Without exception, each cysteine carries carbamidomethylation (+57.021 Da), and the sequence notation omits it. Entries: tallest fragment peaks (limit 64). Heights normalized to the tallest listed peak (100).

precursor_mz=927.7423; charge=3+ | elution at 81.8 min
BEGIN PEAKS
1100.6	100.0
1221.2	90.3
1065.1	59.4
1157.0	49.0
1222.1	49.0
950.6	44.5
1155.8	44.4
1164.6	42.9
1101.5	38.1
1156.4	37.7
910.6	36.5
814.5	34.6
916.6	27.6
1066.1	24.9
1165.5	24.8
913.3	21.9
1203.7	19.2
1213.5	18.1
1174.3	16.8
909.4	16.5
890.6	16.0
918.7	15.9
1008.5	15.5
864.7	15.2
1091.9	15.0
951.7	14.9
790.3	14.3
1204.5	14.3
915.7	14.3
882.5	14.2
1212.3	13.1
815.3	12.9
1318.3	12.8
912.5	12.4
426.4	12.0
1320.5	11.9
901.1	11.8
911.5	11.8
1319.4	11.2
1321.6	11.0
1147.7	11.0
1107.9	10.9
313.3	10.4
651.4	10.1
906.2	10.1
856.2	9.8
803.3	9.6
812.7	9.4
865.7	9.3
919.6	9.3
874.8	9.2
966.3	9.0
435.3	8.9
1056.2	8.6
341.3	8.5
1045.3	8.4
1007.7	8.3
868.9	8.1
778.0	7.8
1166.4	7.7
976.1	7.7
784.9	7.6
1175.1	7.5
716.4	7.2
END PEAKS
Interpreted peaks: 341.3: b4, 435.3: y4, 651.4: y6, 716.4: y13^2, 784.9: y14^2, 790.3: b15^2, 814.5: y7, 882.5: b9, 890.6: b17^2, 950.6: y17^2, 1065.1: y19^2, 1100.6: y20^2, 1155.8: y21-H2O^2, 1164.6: y21^2, 1174.3: b22^2, 1203.7: y11, 1221.2: y22^2, 1318.3: b25^2
Sequences that fit:
* LGGILQANDGNCHLDSNGMYTDSSNK: 99%
Cleavages seen: 13 of 25; Precursor neutral mass: 2780.205 Da; Residues whose order the peaks leave open: L1-I4, N8-D9, G10-C12, L14-D15, S16-N17, G18-M19, T21-D22, S23-N25

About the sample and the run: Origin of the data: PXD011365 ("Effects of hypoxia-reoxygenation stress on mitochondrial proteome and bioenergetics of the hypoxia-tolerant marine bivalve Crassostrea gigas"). The sample was taken from Magallana gigas. Conditions of this sample: material: gill mitochondria; extract: phosphoprotein-enriched mitochondrial proteins. Cleavage enzyme: trypsin. Fragmentation mode: CID. MS2 resolution: low (0.5 m/z tolerance).